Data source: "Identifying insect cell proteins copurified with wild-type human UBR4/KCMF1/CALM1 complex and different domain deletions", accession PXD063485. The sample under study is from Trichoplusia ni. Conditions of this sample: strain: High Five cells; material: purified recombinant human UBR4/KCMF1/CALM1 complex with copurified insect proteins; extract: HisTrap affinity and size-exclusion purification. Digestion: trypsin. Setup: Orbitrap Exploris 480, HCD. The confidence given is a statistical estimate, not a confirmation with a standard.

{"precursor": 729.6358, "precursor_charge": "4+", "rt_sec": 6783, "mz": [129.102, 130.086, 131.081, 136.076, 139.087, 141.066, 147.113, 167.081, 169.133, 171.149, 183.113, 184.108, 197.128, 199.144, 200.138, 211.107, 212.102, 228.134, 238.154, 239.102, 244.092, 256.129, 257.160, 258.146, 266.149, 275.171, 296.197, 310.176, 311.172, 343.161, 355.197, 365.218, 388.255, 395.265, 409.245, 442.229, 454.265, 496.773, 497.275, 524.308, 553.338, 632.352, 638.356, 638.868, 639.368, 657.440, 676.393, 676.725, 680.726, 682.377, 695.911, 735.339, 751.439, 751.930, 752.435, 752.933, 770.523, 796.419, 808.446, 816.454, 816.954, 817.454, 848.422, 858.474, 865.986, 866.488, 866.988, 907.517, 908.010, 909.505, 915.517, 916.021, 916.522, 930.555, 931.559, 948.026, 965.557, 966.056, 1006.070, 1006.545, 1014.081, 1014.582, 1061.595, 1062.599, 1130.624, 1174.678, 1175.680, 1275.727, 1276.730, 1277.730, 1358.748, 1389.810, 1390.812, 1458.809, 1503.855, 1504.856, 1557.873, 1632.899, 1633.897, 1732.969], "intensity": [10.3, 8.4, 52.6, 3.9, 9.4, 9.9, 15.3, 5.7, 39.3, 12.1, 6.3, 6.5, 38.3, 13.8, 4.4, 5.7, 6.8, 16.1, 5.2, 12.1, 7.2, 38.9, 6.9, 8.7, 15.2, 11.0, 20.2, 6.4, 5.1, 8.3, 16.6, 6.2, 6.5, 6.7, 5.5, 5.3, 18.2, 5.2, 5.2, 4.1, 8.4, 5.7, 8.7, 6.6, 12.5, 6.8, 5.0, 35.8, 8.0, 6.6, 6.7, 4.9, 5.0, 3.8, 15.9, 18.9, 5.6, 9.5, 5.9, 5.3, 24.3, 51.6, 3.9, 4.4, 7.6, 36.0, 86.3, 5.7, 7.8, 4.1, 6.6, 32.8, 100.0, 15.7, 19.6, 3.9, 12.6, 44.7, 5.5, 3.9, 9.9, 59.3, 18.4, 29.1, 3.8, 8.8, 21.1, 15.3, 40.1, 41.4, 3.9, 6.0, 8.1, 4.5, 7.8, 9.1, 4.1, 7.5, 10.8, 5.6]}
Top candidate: SRAAAYDLLVELVRGAPDNYMVLHNK [low]
Interpreted peaks: 131.08 y2(2+); 147.11 y1; 129.10 y1-H2O; 130.09 y1-NH3; 735.34 b7; 1557.87 b14; 136.08 imm(Y); 848.42 b8